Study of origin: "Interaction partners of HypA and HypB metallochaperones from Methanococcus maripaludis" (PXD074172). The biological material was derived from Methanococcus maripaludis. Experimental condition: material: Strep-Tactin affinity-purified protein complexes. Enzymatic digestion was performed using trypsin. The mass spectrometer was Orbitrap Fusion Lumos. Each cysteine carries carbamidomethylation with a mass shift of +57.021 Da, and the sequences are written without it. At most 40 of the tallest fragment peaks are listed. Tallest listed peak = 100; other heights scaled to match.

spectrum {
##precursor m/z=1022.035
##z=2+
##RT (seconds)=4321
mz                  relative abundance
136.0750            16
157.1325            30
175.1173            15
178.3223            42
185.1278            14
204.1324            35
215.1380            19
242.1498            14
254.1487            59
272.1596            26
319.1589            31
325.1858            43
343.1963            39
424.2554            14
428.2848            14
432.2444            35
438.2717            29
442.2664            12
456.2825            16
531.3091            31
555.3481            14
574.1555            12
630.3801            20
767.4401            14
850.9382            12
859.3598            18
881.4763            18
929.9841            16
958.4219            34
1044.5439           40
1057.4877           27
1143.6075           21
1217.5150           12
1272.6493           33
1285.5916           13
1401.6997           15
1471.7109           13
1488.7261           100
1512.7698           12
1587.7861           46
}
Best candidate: AIGTLVSEEVYNHVVLDGK - near certain, 99%
Chemical formula: C91H147N23O30; Matched intensity: 81%; Bond coverage: 16 of 18; Precursor neutral mass: 2042.055 Da
Marked peaks:
136.08  imm Y
157.13  a2
185.13  b2
204.13  y2
215.14  TL internal
242.15  b3
254.15  IGT-H2O internal
272.16  IGT internal
319.16  y3
325.19  b4-H2O
343.20  b4
428.28  a5
432.24  y4
438.27  b5-H2O
456.28  b5
531.31  y5
555.35  b6
630.38  y6
767.44  y7
850.94  y15++
881.48  y8
929.98  y17++
1044.54  y9
1143.61  y10
1272.65  y11
1401.70  y12
1471.71  y13-NH3
1488.73  y13
1512.77  b14
1587.79  y14